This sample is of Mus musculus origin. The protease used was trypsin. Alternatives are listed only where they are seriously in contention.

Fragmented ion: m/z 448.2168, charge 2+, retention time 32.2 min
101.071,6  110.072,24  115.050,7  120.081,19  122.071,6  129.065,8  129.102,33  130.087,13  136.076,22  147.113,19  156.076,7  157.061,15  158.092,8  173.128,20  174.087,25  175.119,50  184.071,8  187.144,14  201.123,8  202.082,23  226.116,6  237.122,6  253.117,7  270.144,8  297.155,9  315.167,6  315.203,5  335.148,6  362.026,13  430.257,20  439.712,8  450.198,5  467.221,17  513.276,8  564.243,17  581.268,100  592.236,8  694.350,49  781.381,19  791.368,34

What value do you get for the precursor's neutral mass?
894.419 Da [(m/z − 1.00728) × 2].

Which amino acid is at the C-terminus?
Arginine, written R.

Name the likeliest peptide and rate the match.
NSINYER, 0.98

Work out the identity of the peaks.
imm. Y: 136.076
y1-NH3: 158.092
int. SI-CO: 173.128
a2: 174.087
y1: 175.119
b2-H2O: 184.071
int. SI: 201.123
b2: 202.082
b3-H2O: 297.155
b3: 315.167
y3-NH3: 450.198
y3: 467.221
y4-NH3: 564.243
y4: 581.268
y5: 694.350
y6: 781.381

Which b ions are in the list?
b2 and b3.

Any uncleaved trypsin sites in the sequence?
No missed cleavages.

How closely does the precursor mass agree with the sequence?
Taking 448.2170 as the calculated m/z, the error equals -0.6 ppm.